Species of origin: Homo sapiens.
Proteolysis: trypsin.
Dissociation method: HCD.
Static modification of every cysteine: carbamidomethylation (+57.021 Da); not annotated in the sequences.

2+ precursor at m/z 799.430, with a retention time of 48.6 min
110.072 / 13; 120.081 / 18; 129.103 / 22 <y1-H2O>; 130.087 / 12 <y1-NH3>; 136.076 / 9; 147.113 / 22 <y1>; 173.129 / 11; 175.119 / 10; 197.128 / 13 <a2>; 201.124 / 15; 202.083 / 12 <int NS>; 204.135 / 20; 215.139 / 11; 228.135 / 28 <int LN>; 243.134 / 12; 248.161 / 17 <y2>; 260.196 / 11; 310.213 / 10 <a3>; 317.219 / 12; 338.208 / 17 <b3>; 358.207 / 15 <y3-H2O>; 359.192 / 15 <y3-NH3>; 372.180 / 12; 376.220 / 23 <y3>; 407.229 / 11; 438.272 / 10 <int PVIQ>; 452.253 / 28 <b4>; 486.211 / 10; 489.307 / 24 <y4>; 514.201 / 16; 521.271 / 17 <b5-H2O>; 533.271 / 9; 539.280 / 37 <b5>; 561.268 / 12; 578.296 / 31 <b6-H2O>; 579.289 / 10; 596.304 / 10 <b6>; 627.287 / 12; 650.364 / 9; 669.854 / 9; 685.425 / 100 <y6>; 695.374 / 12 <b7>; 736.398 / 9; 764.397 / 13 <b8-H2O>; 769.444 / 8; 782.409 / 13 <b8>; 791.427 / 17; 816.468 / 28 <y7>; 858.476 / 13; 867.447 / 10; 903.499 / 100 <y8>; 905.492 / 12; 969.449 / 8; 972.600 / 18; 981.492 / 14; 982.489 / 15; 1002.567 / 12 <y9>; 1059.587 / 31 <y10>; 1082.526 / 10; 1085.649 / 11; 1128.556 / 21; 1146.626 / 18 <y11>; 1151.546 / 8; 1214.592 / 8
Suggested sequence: [Gln->pyro-Glu]-QLLNSGVSMPVIQTK
ID confidence: 90%
Molecular formula: C70H120N18O22S | Calculated mass: 1596.8545 Da | Bonds covered: 11 of 14 | Species: Homo sapiens | Precursor neutral mass: 1596.845 Da | Stretches of unproven order: Q1-L3, P10-V11